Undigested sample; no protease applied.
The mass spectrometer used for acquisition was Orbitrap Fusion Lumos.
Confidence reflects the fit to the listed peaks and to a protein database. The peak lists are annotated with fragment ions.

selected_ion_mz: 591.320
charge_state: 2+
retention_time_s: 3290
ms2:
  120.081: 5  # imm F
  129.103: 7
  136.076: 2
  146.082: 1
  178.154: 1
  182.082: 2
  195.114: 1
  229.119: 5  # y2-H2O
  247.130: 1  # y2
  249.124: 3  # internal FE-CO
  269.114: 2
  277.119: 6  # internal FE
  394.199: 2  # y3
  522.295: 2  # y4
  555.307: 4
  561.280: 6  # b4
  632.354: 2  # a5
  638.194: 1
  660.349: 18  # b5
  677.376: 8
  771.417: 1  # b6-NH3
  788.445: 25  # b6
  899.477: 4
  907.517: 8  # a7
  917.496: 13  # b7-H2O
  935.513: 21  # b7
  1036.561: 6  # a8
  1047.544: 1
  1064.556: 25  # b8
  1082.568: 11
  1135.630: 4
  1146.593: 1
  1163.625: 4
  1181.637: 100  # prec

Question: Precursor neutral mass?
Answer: 1180.625 Da, calculated as (m/z − 1.00728) × 2.

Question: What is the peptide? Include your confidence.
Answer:
* RQFEVKFEV (confidence 99%)

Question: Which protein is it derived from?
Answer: 2'-5'-oligoadenylate synthase 3 (OAS3, Q9Y6K5), residues 854 to 862.

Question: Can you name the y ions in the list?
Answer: y2, y3 and y4.

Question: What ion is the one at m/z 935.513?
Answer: Assignment for m/z 935.513: b7, i.e. the first 7 residues (RQFEVKF), charge 1+.

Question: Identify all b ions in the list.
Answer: b4, b5, b6, b7 and b8.